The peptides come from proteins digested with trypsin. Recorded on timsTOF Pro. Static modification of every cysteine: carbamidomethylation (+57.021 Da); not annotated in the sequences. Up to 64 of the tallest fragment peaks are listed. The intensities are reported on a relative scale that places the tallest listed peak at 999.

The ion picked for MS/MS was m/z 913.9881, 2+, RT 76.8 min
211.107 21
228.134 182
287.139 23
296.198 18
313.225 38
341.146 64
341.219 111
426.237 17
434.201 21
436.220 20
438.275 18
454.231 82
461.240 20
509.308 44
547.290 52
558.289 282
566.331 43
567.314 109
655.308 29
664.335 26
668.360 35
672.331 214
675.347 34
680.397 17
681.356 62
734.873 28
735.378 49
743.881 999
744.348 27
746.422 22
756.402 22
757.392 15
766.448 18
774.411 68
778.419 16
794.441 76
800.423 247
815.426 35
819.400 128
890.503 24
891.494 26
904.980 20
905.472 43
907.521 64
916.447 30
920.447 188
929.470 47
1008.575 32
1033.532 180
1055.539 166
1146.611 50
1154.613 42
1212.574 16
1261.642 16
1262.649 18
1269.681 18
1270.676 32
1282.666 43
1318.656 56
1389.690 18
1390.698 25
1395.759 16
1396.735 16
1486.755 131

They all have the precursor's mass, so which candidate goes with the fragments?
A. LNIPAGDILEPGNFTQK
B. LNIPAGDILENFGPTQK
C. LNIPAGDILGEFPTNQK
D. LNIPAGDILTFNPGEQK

LNIPAGDILTFNPGEQK, option D. Count the b and y ions that match: 17 for A, 17 for B, 17 for C and 23 for D.

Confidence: very high
Peak labels:
211.107,b2-NH3
228.134,b2
313.225,a3
341.146,int PAGD
341.219,b3
438.275,b4
454.231,int PAGDI
461.240,y4
509.308,b5
558.289,y5
566.331,b6
567.314,int PAGDIL
655.308,y6-NH3
664.335,b7-NH3
672.331,y6
681.356,b7
734.873,y14-H2O^2
735.378,y14-H2O^2 13C
743.881,y14^2
766.448,a8
794.441,b8
800.423,y15^2
819.400,y7
890.503,b9-NH3
904.980,precursor-H2O^2
905.472,precursor-NH3^2
907.521,b9
920.447,y8
1008.575,b10
1033.532,y9
1146.611,y10
1261.642,y11
1262.649,y11 13C
1269.681,b12
1318.656,y12
1389.690,y13
1390.698,y13 13C
1486.755,y14